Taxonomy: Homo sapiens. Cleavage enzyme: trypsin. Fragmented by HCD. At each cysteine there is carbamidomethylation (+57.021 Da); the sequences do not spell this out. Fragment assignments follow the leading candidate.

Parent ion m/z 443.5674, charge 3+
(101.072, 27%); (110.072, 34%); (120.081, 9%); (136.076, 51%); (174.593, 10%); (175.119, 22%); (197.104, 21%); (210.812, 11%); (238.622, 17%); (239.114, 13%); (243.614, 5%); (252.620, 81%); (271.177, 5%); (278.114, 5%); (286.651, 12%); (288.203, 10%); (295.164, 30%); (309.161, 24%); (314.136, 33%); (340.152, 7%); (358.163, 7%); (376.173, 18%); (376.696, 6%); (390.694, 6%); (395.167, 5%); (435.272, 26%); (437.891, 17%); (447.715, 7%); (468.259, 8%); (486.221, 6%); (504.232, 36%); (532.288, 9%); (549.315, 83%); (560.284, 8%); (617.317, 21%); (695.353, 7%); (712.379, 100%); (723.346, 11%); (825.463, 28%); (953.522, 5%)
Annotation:
712.379 y5
549.315 y4
252.620 b4++
136.076 imm(Y)
504.232 b4
110.072 imm(H)
825.463 y6
101.072 imm(Q)
435.272 y3
309.161 b5++
175.119 y1
617.317 b5
376.173 b3
437.891 prec-NH3+++
239.114 b2
288.203 y2
532.288 y4-NH3
120.081 imm(F)
358.163 b3-H2O
447.715 b7++
695.353 y5-NH3
486.221 b4-H2O
390.694 b6++
278.114 internal YN
953.522 y7
271.177 y2-NH3
243.614 b4-H2O++
Proposed peptide: HTHQLYNFLR - 99%
PTMs: none | Molecular formula: C61H89N19O15 | Monoisotopic mass: 1327.6786 Da | Precursor error: +1.4 ppm | Bonds covered: 8 of 9 | Protein match: MIT domain-containing protein 1 (MITD1, Q8WV92) | Residues: 127-136 | Residues whose order the peaks leave open: H1-T2